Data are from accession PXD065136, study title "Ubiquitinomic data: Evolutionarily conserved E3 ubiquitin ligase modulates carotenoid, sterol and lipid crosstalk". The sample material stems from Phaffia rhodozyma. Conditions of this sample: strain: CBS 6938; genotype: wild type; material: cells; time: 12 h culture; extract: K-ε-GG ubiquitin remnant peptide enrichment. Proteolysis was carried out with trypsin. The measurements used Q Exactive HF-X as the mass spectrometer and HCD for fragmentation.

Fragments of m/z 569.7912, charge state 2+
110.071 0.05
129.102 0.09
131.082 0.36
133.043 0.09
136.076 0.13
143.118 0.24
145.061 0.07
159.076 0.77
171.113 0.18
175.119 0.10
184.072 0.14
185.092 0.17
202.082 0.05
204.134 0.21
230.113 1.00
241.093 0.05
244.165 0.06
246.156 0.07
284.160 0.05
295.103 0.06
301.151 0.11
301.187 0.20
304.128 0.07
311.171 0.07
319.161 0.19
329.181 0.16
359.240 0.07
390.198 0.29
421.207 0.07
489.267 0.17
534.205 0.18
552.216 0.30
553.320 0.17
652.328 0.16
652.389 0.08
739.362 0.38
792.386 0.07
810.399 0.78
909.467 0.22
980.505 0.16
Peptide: SAAVASYVADGK - secure, 99%
Precursor mass error: +1.1 ppm
Bond coverage: 9 of 11
Precursor neutral mass: 1137.568 Da
Annotated peaks: y1-18 = 129.102, a2 = 131.082, imm Y = 136.076, internal AV-28 = 143.118, b2 = 159.076, internal AV = 171.113, y2 = 204.134, b3 = 230.113, y3-18 = 301.151, a4 = 301.187, b4-18 = 311.171, y3 = 319.161, b4 = 329.181, y4 = 390.198, internal VASY = 421.207, y5 = 489.267, y6 = 652.328, y7 = 739.362, y8-18 = 792.386, y8 = 810.399, y9 = 909.467, y10 = 980.505